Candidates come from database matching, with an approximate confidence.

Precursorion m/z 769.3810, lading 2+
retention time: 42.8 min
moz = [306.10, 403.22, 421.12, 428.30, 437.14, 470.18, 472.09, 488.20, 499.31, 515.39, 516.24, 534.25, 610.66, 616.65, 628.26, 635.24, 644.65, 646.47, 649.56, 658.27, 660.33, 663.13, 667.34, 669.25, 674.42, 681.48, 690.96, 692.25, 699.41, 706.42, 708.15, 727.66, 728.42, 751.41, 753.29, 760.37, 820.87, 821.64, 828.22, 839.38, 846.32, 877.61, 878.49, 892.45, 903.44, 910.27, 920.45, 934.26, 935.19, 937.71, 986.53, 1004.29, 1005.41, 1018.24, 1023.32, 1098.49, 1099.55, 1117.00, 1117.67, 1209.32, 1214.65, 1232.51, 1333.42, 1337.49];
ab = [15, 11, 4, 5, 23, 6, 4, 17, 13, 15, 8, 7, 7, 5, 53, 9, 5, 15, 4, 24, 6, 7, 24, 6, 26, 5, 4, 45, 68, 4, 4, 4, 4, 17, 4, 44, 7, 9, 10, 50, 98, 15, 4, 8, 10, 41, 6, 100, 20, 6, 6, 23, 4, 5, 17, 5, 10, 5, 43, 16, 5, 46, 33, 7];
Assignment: AEKGELAFGTIDTW
Estimated confidence: very strong
Mods: none
Formula: C70H104N16O23
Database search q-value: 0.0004
Peptide ends: one end was not made by the enzyme
Marked peaks:
306.10	y2
403.22	y3-H2O
421.12	y3
515.39	b5
534.25	y4
628.26	b6
635.24	y5
667.34	b13^2
669.25	y12^2
692.25	y6
699.41	b7
760.37	precursor-H2O^2
828.22	b8-H2O
839.38	y7
846.32	b8
892.45	y8-H2O
903.44	b9
910.27	y8
986.53	b10-H2O
1004.29	b10
1023.32	y9
1099.55	b11-H2O
1117.67	b11
1209.32	y11
1214.65	b12-H2O
1232.51	b12
1333.42	b13
1337.49	y12

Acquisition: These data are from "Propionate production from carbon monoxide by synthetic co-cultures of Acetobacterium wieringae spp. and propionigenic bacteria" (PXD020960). Species in the dataset: Acetobacterium wieringae and Anaerotignum neopropionicum DSM 3847. Protein digestion was performed with trypsin. Recorded with CID fragmentation (instrument: LTQ Orbitrap). Fragment m/z values are accurate only to about 0.5.